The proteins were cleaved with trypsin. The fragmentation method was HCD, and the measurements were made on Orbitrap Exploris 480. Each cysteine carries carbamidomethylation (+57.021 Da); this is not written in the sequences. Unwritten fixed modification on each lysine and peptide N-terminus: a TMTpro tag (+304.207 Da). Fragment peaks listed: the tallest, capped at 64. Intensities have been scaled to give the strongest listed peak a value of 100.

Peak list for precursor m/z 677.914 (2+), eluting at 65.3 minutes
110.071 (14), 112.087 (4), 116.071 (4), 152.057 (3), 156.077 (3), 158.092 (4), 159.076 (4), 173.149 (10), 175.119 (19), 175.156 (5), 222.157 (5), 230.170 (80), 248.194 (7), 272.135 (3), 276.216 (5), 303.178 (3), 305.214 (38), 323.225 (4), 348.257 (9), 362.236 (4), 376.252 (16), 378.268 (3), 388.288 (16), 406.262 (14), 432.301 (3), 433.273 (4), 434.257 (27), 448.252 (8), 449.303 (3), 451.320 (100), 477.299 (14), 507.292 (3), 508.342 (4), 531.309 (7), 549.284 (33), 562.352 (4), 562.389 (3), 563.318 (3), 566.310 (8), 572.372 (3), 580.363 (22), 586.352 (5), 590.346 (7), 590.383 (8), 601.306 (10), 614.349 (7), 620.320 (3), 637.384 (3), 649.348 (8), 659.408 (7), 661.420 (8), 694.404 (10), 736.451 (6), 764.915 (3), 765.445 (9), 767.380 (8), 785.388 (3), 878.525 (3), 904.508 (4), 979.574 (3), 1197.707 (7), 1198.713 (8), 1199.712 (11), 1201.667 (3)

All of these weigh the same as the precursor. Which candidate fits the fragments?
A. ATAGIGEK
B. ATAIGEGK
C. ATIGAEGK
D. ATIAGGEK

ATIAGGEK, listed as D.

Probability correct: 99%
Fragment assignments: y1 (451.320), y2 (580.363), y3 (637.384), y4 (694.404), y5 (765.445), y6 (878.525), y7 (979.574), b1 (376.252), b2 (477.299), b3 (590.383), b4 (661.420), b7 (904.508), y2-18 (562.352), b3-18 (572.372), a1 (348.257), a2 (449.303), a3 (562.389), whole tag (305.214)